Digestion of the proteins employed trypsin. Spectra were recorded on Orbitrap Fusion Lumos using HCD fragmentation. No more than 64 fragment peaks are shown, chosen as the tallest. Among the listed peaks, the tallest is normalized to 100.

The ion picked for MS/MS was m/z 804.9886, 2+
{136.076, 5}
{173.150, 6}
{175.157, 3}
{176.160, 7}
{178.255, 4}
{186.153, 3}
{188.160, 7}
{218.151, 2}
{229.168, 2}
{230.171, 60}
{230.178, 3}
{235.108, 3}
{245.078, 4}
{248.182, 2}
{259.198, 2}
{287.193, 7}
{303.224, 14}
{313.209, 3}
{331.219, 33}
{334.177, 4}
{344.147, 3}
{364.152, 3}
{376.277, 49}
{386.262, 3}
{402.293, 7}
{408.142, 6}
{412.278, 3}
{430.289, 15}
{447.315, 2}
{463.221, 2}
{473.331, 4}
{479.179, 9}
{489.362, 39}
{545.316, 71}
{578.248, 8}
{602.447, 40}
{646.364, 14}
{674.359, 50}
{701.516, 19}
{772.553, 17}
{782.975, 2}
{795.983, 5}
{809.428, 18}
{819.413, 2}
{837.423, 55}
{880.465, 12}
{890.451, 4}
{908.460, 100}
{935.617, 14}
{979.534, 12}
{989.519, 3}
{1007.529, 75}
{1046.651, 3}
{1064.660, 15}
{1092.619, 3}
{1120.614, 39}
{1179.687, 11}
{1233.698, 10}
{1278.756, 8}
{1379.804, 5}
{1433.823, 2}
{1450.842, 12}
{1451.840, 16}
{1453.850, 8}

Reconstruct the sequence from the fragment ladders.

Neutral mass 1607.963 Da (precursor m/z 804.9886, 2+).

y series, C-terminal end first, starting from the mass of water plus a proton (19.018):
y1 376.277: +357.259 = K(+229.16)
y2 489.362: +113.085 = L/I
y3 602.447: +113.085 = L/I
y4 701.516: +99.069 = V
y5 772.553: +71.037 = A
y6 935.617: +163.064 = Y
y7 1064.660: +129.043 = E
y8 1179.687: +115.027 = D
y9 1278.756: +99.069 = V
MH+ - last y ion: 330.21 = T with the terminal +229.16

Starting from a proton (1.007), the b series reads from the N-terminus:
b1 331.219: +330.212 = T with the terminal +229.16
b2 430.289: +99.070 = V
b3 545.316: +115.027 = D
b4 674.359: +129.043 = E
b5 837.423: +163.064 = Y
b6 908.460: +71.037 = A
b7 1007.529: +99.069 = V
b8 1120.614: +113.085 = L/I
b9 1233.698: +113.084 = L/I
Final b -> MH+ less water: 357.26 = K(+229.16)

The peptide comes out as [TMT6plex]-TVDEYAVIIK[TMT6plex], calculated mass 1607.954 Da. The ladders do not distinguish L from I.

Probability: 0.99
Fragment assignments: 136.076 immonium Y; 230.171 tag ion; 235.108 int(YA); 245.078 int(DE); 303.224 a1+; 331.219 b1+; 334.177 int(YAV); 344.147 int(VDE); 364.152 int(EYA); 376.277 y1+; 402.293 a2+; 408.142 int(DEY); 412.278 b2-H2O+; 430.289 b2+; 463.221 int(EYAV); 479.179 int(DEYA); 489.362 y2+; 545.316 b3+; 602.447 y3+; 646.364 a4+; 674.359 b4+; 701.516 y4+; 772.553 y5+; 795.983 p-H2O++; 809.428 a5+; 819.413 b5-H2O+; 837.423 b5+; 880.465 a6+; 890.451 b6-H2O+; 908.460 b6+; 935.617 y6+; 979.534 a7+; 989.519 b7-H2O+; 1007.529 b7+; 1046.651 y7-H2O+; 1064.660 y7+; 1092.619 a8+; 1120.614 b8+; 1179.687 y8+; 1233.698 b9+; 1278.756 y9+